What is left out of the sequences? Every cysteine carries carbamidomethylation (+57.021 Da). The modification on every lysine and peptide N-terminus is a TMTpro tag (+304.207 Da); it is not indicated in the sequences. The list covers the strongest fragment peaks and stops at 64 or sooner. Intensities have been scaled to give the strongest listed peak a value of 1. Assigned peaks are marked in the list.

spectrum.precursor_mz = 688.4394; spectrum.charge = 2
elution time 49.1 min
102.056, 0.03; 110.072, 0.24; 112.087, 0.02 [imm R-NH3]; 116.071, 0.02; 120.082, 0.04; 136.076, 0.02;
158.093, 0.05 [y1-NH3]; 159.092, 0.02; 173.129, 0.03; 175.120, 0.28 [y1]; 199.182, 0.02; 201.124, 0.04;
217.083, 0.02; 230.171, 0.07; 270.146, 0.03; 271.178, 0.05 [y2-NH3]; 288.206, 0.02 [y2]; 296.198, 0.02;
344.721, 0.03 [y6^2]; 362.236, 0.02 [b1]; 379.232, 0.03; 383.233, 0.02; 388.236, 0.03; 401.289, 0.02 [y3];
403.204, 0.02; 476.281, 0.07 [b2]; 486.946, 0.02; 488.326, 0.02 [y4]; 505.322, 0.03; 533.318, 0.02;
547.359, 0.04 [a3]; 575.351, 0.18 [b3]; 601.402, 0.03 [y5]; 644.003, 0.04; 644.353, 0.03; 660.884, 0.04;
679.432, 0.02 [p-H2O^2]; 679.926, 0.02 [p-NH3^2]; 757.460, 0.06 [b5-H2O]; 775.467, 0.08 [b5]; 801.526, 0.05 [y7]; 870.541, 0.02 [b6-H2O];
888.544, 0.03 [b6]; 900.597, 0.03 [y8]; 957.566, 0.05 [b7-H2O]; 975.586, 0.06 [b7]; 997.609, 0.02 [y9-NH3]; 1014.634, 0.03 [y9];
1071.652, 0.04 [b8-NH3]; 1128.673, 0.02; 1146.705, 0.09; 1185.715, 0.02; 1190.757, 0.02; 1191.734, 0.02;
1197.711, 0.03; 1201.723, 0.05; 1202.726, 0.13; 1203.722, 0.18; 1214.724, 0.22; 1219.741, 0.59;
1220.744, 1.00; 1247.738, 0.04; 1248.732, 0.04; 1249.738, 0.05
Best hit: GNVLSLSLLR (99%)
Modified residues: only the fixed ones; Elemental formula: C55[13C]7H111N15[15N]2O17; Error: +8.9 ppm; Matched intensity: 28%; Species: Mus musculus; Residues the ladder does not order: none

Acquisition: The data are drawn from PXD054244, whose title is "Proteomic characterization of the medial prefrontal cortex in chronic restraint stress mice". The sample was sourced from Mus musculus. The sample: material: medial prefrontal cortex. Proteolysis was carried out with trypsin. Spectra were acquired on Orbitrap Fusion Lumos.